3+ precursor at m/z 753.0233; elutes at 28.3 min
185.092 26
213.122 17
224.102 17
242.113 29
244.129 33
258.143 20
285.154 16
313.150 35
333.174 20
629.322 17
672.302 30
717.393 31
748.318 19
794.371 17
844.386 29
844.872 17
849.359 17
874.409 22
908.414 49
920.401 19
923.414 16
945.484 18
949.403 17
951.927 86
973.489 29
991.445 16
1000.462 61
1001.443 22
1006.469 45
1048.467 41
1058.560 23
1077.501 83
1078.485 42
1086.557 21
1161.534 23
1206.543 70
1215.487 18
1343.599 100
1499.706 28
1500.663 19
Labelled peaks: y3 = 333.17, y6 = 717.39, y8 = 1006.47, y9 = 1077.50, y10 = 1206.54, y11 = 1343.60, y11 2+ = 672.30, y13 = 1499.71, y15 2+ = 844.39, y17 2+ = 908.41, y18 2+ = 951.93, y19 2+ = 1000.46, b3 = 258.14, b20 2+ = 991.45, internal PS = 185.09, internal PSG-H2O = 224.10, internal PSG = 242.11, internal PSGA = 313.15
Ranking:
1) SAVPSGASTGVHEAC(+57.02)ELRDGEK	99%
Modifications: carbamidomethylation on C15 | Precursor mass error: +1.8 ppm | Intensity explained: 62% | Cleavages seen: 12 of 21 | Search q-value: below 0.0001 | Measured neutral mass: 2256.048 Da | Order not fixed by the main ion series: S1-V3, G6-A7, S8-T9, G10-V11, C15-E16, L17-D19, E21-K22

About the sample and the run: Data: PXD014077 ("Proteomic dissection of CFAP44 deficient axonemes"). Species of origin: Leishmania mexicana MHOM/GT/2001/U1103. Experimental condition: strain: MHOM/GT/2001/U1103 Cas9 T7; material: flagellar skeletons (axonemes) of promastigotes; genotype: parental (Cas9 T7); extract: detergent- and salt-insoluble flagellar skeleton fraction. Proteins were proteolysed with trypsin. The spectra come from Q Exactive, and fragmentation was by HCD.